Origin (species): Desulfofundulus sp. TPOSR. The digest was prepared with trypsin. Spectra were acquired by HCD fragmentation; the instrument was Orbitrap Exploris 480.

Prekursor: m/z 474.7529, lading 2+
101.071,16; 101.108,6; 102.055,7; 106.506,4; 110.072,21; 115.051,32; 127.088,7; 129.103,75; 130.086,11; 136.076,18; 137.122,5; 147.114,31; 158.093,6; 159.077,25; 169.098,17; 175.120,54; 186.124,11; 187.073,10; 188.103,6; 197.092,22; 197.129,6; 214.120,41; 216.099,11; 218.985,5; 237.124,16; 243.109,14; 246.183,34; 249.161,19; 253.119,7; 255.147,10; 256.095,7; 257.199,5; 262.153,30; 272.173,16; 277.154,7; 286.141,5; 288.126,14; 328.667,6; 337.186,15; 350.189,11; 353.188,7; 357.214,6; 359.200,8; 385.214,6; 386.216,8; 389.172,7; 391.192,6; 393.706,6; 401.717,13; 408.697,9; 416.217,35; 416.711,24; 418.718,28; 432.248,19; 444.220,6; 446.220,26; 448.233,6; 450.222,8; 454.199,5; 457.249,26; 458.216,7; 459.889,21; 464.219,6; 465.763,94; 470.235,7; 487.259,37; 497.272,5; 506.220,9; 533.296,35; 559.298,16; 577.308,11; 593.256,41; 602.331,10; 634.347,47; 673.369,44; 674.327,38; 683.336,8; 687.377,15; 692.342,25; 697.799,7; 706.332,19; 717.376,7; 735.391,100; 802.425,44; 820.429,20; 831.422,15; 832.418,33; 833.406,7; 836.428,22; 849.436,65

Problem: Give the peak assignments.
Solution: K immonium 101.11; E immonium 102.06; y1-H2O 129.10; y1-NH3 130.09; y1 147.11; a2 186.12; b2-NH3 197.09; b2 214.12; y2 246.18; int(GEV) 286.14; y3-H2O 357.21; int(TTGE) 389.17; b4 416.22; y8-NH3^2 416.71; y4 432.25; y5 533.30; y6 634.35; y7-H2O 717.38; y7 735.39; y8-H2O 831.42; y8 849.44

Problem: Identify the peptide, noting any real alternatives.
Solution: VNTTTGEVK
Estimated confidence: 90%